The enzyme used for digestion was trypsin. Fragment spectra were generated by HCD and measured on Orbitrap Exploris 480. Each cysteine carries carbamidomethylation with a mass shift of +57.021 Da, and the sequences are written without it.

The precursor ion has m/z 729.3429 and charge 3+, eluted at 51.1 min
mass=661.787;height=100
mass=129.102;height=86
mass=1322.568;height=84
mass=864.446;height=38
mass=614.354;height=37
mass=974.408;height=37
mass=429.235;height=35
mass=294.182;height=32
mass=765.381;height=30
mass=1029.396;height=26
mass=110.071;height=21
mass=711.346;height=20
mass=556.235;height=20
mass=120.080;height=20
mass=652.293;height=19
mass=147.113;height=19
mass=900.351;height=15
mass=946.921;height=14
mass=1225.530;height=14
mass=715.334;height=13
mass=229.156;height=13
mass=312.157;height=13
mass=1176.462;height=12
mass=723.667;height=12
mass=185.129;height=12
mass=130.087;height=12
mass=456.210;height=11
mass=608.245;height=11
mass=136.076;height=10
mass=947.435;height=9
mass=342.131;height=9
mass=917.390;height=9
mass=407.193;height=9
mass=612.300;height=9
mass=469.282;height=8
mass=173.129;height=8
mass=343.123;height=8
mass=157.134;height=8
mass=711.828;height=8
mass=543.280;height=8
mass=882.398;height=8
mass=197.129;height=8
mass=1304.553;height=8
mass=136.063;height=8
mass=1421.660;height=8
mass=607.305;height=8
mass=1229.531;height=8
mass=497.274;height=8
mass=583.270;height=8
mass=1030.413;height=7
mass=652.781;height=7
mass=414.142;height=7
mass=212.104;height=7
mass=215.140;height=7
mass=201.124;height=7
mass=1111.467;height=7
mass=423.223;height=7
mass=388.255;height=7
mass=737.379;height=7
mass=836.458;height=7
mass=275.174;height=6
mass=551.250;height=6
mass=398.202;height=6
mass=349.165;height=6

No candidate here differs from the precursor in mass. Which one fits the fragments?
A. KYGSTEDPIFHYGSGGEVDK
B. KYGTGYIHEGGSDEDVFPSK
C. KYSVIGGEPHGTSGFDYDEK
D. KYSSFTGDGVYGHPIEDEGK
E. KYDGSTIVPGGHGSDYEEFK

Answer E: KYDGSTIVPGGHGSDYEEFK.

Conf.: 99%
Peak assignments: 147.11 = y1; 294.18 = y2; 423.22 = y3; 715.33 = y5; 917.39 = y7; 974.41 = y8; 1111.47 = y9; 556.24 = y9++; 1225.53 = y11; 1322.57 = y12; 661.79 = y12++; 407.19 = b3; 551.25 = b5; 652.29 = b6; 765.38 = b7; 864.45 = b8; 882.40 = b17++; 946.92 = b18++; 129.10 = y1-H2O; 130.09 = y1-NH3; 349.17 = y5-H2O++; 900.35 = y7-NH3; 1304.55 = y12-H2O; 652.78 = y12-H2O++; 737.38 = a7; 836.46 = a8; 723.67 = prec-NH3+++; 197.13 = int(VP); 212.10 = int(PGG); 215.14 = int(TI); 110.07 = imm H; 120.08 = imm F; 136.08 = imm Y